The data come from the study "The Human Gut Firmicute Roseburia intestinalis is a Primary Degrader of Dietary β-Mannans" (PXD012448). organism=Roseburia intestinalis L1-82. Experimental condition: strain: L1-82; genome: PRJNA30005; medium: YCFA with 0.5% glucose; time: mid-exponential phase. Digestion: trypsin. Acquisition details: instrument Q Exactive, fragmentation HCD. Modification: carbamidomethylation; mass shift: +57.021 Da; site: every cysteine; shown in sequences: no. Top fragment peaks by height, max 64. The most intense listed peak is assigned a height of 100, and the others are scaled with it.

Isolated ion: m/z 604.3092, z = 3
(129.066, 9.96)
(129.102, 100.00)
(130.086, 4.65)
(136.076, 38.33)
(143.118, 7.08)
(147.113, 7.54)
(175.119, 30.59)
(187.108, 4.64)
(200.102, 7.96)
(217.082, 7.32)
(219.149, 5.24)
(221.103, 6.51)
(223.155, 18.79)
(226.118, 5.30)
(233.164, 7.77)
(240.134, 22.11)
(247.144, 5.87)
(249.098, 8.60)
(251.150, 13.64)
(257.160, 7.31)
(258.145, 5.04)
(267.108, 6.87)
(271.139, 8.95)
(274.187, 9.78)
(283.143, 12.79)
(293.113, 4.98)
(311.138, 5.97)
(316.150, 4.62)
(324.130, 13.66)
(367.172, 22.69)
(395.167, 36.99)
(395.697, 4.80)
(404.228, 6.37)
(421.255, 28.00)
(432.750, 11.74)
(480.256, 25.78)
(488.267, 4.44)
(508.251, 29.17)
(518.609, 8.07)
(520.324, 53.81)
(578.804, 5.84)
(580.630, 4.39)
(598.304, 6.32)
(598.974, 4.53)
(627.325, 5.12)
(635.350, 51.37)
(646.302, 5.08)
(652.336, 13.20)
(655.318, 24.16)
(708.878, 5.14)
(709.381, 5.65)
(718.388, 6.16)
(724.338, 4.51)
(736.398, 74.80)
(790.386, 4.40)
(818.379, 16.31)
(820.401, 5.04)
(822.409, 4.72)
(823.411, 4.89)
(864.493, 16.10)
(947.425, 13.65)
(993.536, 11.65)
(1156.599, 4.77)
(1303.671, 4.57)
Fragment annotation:
m/z 129.066: b2
m/z 136.076: immonium Y
m/z 175.119: y1
m/z 217.082: int(TD)
m/z 219.149: int(VF-CO)
m/z 223.155: int(HI-CO)
m/z 240.134: int(EK-H2O)
m/z 247.144: int(VF)
m/z 249.098: int(EH-H2O)
m/z 251.150: int(HI)
m/z 257.160: y2-NH3
m/z 258.145: int(EK)
m/z 267.108: int(EH)
m/z 274.187: y2
m/z 283.143: int(FY-CO)
m/z 293.113: int(YE)
m/z 311.138: int(FY)
m/z 316.150: int(TDV)
m/z 324.130: int(GEH)
m/z 367.172: a4
m/z 395.167: b4
m/z 404.228: y3-NH3
m/z 421.255: y3
m/z 432.750: y7++
m/z 480.256: a5
m/z 488.267: y8-H2O++
m/z 508.251: b5
m/z 518.609: y12+++
m/z 520.324: y4
m/z 578.804: y9++
m/z 580.630: y14+++
m/z 598.304: precursor-H2O+++
m/z 627.325: a6
m/z 635.350: y5
m/z 646.302: b11++
m/z 652.336: y10++
m/z 655.318: b6
m/z 708.878: y11++
m/z 709.381: y11++ isotope
m/z 718.388: y6-H2O
m/z 736.398: y6
m/z 790.386: a7
m/z 818.379: b7
m/z 864.493: y7
m/z 947.425: b8
m/z 993.536: y8
m/z 1156.599: y9
m/z 1303.671: y10
Best hit: AGEHIFYEKTDVFVR (0.99)
Modified residues: none
Elemental formula: C84H123N21O24
Mass error: +0.4 ppm
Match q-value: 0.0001
Organism: Roseburia intestinalis
Order taken from the database: none